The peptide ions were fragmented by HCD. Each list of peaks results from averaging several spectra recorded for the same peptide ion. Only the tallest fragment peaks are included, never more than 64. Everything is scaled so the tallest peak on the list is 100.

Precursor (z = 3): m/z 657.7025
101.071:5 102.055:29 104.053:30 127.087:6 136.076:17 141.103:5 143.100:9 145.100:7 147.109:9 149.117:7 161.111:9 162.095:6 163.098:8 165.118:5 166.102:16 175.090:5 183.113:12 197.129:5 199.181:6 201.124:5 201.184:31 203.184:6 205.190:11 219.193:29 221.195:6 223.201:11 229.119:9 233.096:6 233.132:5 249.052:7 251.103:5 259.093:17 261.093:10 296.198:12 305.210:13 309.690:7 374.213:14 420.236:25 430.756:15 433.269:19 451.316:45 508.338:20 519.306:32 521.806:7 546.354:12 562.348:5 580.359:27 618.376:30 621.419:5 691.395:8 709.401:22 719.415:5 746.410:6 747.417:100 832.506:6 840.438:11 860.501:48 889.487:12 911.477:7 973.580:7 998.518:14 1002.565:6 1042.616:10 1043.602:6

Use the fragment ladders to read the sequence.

Taking the precursor at m/z 657.7025 with its charge of 3+, we get a neutral mass of 1970.086 Da.

y series from the C-terminal end, starting value H2O + H+ (19.018):
y1 451.316: +432.298 = K(+304.21)
y2 580.359: +129.043 = E
y3 709.401: +129.042 = E
y4 840.438: +131.037 = M
y5 911.477: +71.039 = A
y6 998.518: +87.041 = S
Difference between MH+ and the last y ion: 972.57 = residues not identified by this step

Starting from a proton (1.007), the b series reads from the N-terminus:
b1 420.236: +419.229 = D with the terminal +304.21
b2 519.306: +99.070 = V
b3 618.376: +99.070 = V
b4 747.417: +129.041 = E
b5 860.501: +113.084 = L/I
b6 973.580: +113.079 = L/I

matched_peptide = (+304.21)-DVVELISAMEEK(+304.21); calculated_mass = 1970.086 Da. The masses do not tell L from I, so that choice is not read from the ladders.

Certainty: confident
Ions assigned: {"b4": 747.417, "b5": 860.501, "y1": 451.316, "b2": 519.306, "b3": 618.376, "immonium M": 104.053, "immonium E": 102.055, "y2": 580.359, "b1": 420.236, "y3": 709.401, "int EE": 259.093, "y6": 998.518, "intact tag": 305.210, "int IS-H2O": 183.113, "y4": 840.438, "int ME": 261.093, "int VE": 229.119, "y3-H2O": 691.395, "y5": 911.477, "b6": 973.580, "a5": 832.506, "int ME-CO": 233.096, "a4": 719.415, "int IS": 201.124, "y2-H2O": 562.348}